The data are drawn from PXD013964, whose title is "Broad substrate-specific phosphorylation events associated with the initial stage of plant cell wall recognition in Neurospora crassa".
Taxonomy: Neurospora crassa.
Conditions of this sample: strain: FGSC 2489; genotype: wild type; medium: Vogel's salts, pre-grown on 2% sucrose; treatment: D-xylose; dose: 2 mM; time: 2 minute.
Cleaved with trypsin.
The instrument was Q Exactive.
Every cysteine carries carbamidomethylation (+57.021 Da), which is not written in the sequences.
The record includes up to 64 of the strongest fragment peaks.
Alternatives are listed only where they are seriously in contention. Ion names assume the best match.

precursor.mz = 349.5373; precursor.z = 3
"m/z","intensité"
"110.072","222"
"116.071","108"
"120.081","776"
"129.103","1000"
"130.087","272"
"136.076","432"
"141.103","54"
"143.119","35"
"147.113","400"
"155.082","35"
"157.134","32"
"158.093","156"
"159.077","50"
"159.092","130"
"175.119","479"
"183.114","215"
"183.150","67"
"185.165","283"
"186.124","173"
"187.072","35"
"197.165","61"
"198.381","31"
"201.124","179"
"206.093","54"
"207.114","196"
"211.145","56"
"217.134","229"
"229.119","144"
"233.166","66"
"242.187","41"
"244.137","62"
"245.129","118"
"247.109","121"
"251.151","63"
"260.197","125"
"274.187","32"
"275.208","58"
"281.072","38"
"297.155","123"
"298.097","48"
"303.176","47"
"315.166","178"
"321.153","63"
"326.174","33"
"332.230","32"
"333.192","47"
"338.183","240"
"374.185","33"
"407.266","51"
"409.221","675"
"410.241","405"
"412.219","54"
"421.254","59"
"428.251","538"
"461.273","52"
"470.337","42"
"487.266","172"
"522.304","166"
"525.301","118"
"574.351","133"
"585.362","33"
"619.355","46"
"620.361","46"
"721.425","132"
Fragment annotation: 175.119 y1 +R, 338.183 y2 +Y, 409.221 y3 +A, 522.304 y4 +L, 619.355 y5 +P, 187.072 b2 +DA, 315.166 b3 +K, 428.251 b4 +L, 525.301 b5 +P, 158.093 y1-NH3, 321.153 y2-NH3, 297.155 b3-H2O, 410.241 b4-H2O, 159.077 a2, 136.076 Imm-Y
Match: DAKLPLAYR, probability 99%
Molecular formula: C48H79N13O13
Theoretical neutral mass: 1045.5920 Da
Precursor mass error: -1.9 ppm
Share of listed intensity explained: 36%
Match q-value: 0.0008
Protein match: NADH dehydrogenase [ubiquinone] 1 beta subcomplex subunit 7 (NCU11348, Q7RZ09)
Residues: 20-28
Species: Neurospora crassa
Observed mass: 1045.590 Da
Stretches of unproven order: D1-A2